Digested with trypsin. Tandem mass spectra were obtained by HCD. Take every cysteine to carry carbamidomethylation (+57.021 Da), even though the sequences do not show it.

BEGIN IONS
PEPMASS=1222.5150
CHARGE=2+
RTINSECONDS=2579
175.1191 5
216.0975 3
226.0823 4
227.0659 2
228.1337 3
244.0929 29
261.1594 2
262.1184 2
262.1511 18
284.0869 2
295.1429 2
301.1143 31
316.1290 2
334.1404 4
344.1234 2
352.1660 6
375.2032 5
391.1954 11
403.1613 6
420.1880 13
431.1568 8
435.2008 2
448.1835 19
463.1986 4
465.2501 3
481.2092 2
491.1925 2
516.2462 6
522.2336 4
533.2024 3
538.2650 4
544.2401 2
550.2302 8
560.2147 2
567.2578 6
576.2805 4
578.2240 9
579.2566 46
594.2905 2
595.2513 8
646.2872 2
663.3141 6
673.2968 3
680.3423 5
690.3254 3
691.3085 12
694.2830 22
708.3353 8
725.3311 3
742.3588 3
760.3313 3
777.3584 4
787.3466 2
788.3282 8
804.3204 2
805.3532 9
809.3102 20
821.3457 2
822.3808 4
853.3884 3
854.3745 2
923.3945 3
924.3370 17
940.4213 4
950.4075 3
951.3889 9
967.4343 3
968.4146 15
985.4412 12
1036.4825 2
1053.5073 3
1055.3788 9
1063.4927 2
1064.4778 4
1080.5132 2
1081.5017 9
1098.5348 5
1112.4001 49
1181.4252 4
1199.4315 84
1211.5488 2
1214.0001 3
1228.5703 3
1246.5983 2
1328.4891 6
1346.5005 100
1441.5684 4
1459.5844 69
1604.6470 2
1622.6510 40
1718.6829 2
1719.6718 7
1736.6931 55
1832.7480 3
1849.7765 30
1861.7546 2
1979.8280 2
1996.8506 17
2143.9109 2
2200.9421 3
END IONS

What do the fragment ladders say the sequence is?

Given a precursor m/z of 1222.5150 and a charge of 2+, the neutral mass equals 2443.015 Da.

The y-ion series, read from the C-terminus, with a start of 19.018 (water plus a proton):
y1 175.1191: +156.1013 = R
y2 262.1511: +87.0320 = S
y3 391.1954: +129.0443 = E
y4 522.2336: +131.0382 = M
y5 579.2566: +57.0230 = G
y6 694.2830: +115.0264 = D
y7 809.3102: +115.0272 = D
y8 924.3370: +115.0268 = D
y9 1055.3788: +131.0418 = M
y10 1112.4001: +57.0213 = G
y11 1199.4315: +87.0314 = S
y12 1346.5005: +147.0690 = F
y13 1459.5844: +113.0839 = L/I
y14 1622.6510: +163.0666 = Y
y15 1736.6931: +114.0421 = N
y16 1849.7765: +113.0834 = L/I
y17 1996.8506: +147.0741 = F
y18 2143.9109: +147.0603 = F
y19 2200.9421: +57.0312 = G
End of the y ladder to MH+: 243.08 = a gap that could be D + Q, or E + N

b ions read from the N-terminal end; the starting point is a proton (1.007):
b2 244.0929: +243.0856 = a gap that could be D + Q, or E + N, or G + W
b3 301.1143: +57.0214 = G
b4 448.1835: +147.0692 = F
b5 595.2513: +147.0678 = F
b6 708.3353: +113.0840 = L/I
b7 822.3808: +114.0455 = N
b8 985.4412: +163.0604 = Y
b9 1098.5348: +113.0936 = L/I

From these steps alone: [gap 243.0856]GFFLNYLFSGMDDDGMESR. I and L are not distinguished.

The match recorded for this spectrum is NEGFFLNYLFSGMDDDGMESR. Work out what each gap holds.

243.0856 = NE (calculated 243.086)
Total: 2443.010 Da calculated, 2443.015 Da from the precursor.

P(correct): 0.99
Assignments:
* 175.1191 = y1+
* 216.0975 = a2+
* 226.0823 = b2-H2O+
* 227.0659 = b2-NH3+
* 228.1337 = internal LN
* 244.0929 = b2+
* 261.1594 = internal FL
* 262.1511 = y2+
* 284.0869 = b3-NH3+
* 295.1429 = internal FF
* 301.1143 = b3+
* 316.1290 = internal EGF-H2O
* 334.1404 = internal EGF
* 352.1660 = internal GFF
* 375.2032 = internal FLN
* 391.1954 = y3+
* 420.1880 = a4+
* 431.1568 = b4-NH3+
* 448.1835 = b4+
* 465.2501 = internal GFFL
* 481.2092 = internal EGFF
* 522.2336 = y4+
* 538.2650 = internal FLNY
* 567.2578 = a5+
* 578.2240 = b5-NH3+
* 579.2566 = y5+
* 595.2513 = b5+
* 680.3423 = a6+
* 690.3254 = b6-H2O+
* 691.3085 = b6-NH3+
* 694.2830 = y6+
* 708.3353 = b6+
* 805.3532 = b7-NH3+
* 809.3102 = y7+
* 822.3808 = b7+
* 924.3370 = y8+
* 967.4343 = b8-H2O+
* 968.4146 = b8-NH3+
* 985.4412 = b8+
* 1055.3788 = y9+
* 1080.5132 = b9-H2O+
* 1081.5017 = b9-NH3+
* 1098.5348 = b9+
* 1112.4001 = y10+
* 1181.4252 = y11-H2O+
* 1199.4315 = y11+
* 1214.0001 = prec-NH3++
* 1228.5703 = b10-NH3+
* 1328.4891 = y12-H2O+
* 1346.5005 = y12+
* 1441.5684 = y13-H2O+
* 1459.5844 = y13+
* 1604.6470 = y14-H2O+
* 1622.6510 = y14+
* 1718.6829 = y15-H2O+
* 1719.6718 = y15-NH3+
* 1736.6931 = y15+
* 1832.7480 = y16-NH3+
* 1849.7765 = y16+
* 1979.8280 = y17-NH3+
* 1996.8506 = y17+
* 2143.9109 = y18+
* 2200.9421 = y19+